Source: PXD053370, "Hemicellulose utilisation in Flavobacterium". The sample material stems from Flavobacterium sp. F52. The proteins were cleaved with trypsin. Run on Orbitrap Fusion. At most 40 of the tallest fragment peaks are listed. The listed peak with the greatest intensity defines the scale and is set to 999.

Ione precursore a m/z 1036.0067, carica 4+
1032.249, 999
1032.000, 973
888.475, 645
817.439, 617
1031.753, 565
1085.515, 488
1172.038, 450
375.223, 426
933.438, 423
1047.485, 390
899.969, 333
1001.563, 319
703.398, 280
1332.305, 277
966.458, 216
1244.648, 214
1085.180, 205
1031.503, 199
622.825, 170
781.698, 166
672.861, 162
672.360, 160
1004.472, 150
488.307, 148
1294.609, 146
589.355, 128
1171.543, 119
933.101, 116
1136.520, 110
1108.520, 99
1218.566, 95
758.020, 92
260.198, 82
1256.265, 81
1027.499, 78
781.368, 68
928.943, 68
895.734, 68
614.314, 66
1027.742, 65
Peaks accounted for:
| m/z | ion |
|---|---|
| 260.198 | y2 +IK |
| 375.223 | y3 +D |
| 488.307 | y4 +L |
| 589.355 | y5 +T |
| 703.398 | y6 +N |
| 817.439 | y7 +N |
| 888.475 | y8 +A |
| 1001.563 | y9 +L |
| 1244.648 | y11 +NE |
| 622.825 | y11++ |
| 672.360 | y12++ +V |
| 899.969 | y16++ |
| 928.943 | b15++ |
| 1136.520 | b18++ +N[Deamidated]NW |
| 758.020 | b18+++ |
| 1172.038 | b19++ +A |
| 781.698 | b19+++ |
| 895.734 | b22+++ +PMN |
| 933.438 | b23+++ +I |
| 966.458 | b24+++ +V |
| 1004.472 | b25+++ +N |
| 1047.485 | b26+++ +E |
| 1085.180 | b27+++ +L |
| 1218.566 | b31+++ |
| 1256.265 | b32+++ +L |
| 1294.609 | b33+++ +D |
| 1332.305 | b34+++ +I |
| 614.314 | y11-NH3++ |
| 1031.503 | precursor-H2O++++ |
| 1031.753 | precursor-NH3++++ |
| 672.861 | y12++ isotope |
| 1032.000 | precursor-NH3++++ isotope |
| 1032.249 | precursor-NH3++++ 2nd isotope |
| 1085.515 | b27+++ isotope |
Putative IDs: {"TLRPYDDKGNLEYYQN[Deamidated]NWAPMNIVNELANNTLDIK": "40%", "TLRPYDDKGNLEYYQNN[Deamidated]WAPMNIVNELANNTLDIK": "30%", "TLRPYDDKGNLEYYQNNWAPMNIVNELANNTLDIK via the M+1 peak": "10%"}
Neutral mass: 4139.998 Da